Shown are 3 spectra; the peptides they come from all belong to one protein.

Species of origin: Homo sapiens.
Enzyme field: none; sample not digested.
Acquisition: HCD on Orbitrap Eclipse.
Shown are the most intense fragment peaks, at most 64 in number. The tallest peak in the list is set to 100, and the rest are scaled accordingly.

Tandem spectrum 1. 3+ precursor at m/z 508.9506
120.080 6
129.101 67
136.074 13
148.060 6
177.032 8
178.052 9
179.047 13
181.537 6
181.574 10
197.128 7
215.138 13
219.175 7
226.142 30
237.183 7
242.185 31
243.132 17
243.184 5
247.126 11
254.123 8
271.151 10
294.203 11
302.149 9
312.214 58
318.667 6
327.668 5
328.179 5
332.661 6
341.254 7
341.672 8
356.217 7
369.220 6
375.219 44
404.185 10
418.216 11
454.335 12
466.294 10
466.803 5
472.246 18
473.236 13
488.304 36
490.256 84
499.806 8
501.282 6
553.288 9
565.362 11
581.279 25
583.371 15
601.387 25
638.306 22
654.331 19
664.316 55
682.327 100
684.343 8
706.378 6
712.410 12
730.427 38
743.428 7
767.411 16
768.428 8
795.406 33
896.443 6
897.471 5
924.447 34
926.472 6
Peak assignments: 148.060: y1 | 247.126: y2 | 375.219: y3 | 488.304: y4 | 601.387: y5 | 730.427: y6 | 271.151: b2 | 418.216: b3 | 581.279: b4 | 682.327: b5 | 341.672: b5++ | 795.406: b6 | 924.447: b7 | 583.371: y5-H2O | 712.410: y6-H2O | 254.123: b2-NH3 | 664.316: b5-H2O | 332.661: b5-H2O++ | 654.331: a5 | 767.411: a6 | 197.128: int TI-H2O | 215.138: int TI | 242.185: int LK | 243.132: int IE | 341.254: int LKV | 356.217: int IEI | 454.335: int ILKV | 120.080: immonium F | 136.074: immonium Y
Putative peptide: NRFYTIEILKVE
Match confidence: confident

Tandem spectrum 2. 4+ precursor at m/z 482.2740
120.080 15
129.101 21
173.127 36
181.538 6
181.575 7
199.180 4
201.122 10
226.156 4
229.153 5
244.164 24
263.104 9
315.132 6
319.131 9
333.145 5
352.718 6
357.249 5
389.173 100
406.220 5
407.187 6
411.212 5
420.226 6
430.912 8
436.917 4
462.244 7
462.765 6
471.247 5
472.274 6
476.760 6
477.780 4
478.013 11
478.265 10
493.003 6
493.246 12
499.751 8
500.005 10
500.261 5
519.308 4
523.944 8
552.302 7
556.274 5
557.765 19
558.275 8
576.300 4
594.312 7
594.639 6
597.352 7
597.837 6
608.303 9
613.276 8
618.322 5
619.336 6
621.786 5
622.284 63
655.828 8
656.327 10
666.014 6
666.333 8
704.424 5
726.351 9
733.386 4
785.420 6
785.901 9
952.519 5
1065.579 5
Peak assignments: 244.164: y2 | 357.249: y3 | 472.274: y4 | 619.336: y5 | 733.386: y6 | 726.351: b6 | 420.226: b7++ | 952.519: b8 | 476.760: b8++ | 597.352: b10++ | 785.420: b13++ | 523.944: b13+++ | 129.101: y1-H2O | 226.156: y2-H2O | 411.212: b7-H2O++ | 478.013: p-NH3++++ | 120.080: immonium F | 478.265: p-NH3++++ iso1
Putative peptide: (pyro)-QDNTRKIIIKNFDIPK
Match confidence: confident

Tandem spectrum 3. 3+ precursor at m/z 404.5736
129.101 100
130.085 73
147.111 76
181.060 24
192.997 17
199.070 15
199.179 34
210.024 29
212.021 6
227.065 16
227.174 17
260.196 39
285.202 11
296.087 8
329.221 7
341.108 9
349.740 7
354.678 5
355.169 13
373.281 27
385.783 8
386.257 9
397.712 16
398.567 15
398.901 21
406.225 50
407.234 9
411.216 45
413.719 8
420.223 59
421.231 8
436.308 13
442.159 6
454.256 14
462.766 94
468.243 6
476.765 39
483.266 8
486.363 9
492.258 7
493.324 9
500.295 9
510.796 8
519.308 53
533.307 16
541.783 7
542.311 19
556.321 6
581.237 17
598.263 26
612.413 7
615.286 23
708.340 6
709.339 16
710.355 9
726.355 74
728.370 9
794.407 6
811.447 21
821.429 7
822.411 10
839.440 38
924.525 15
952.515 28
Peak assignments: 147.111: y1 | 260.196: y2 | 373.281: y3 | 486.363: y4 | 385.783: y6++ | 436.308: y7++ | 493.324: y8++ | 329.221: y8+++ | 227.065: b2 | 341.108: b3 | 442.159: b4 | 598.263: b5 | 726.355: b6 | 839.440: b7 | 420.223: b7++ | 952.515: b8 | 476.765: b8++ | 533.307: b9++ | 129.101: y1-H2O | 130.085: y1-NH3 | 581.237: b5-NH3 | 708.340: b6-H2O | 709.339: b6-NH3 | 354.678: b6-H2O++ | 355.169: b6-NH3++ | 821.429: b7-H2O | 822.411: b7-NH3 | 411.216: b7-H2O++ | 468.243: b8-NH3++ | 199.070: a2 | 811.447: a7 | 924.525: a8 | 398.567: p-H2O+++ | 398.901: p-NH3+++ | 199.179: int II-CO | 227.174: int II | 285.202: int RK | 500.295: int NTRK
Putative peptide: (pyro)-QDNTRKIIIK
Match confidence: confident

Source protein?
Prolactin-inducible protein (PIP, P12273).

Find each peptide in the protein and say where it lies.
QDNTRKIIIK (29-38), QDNTRKIIIKNFDIPK (29-44), NRFYTIEILKVE (135-146).

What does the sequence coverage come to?
The coverage comes to 28 of 146 residues, or 19%.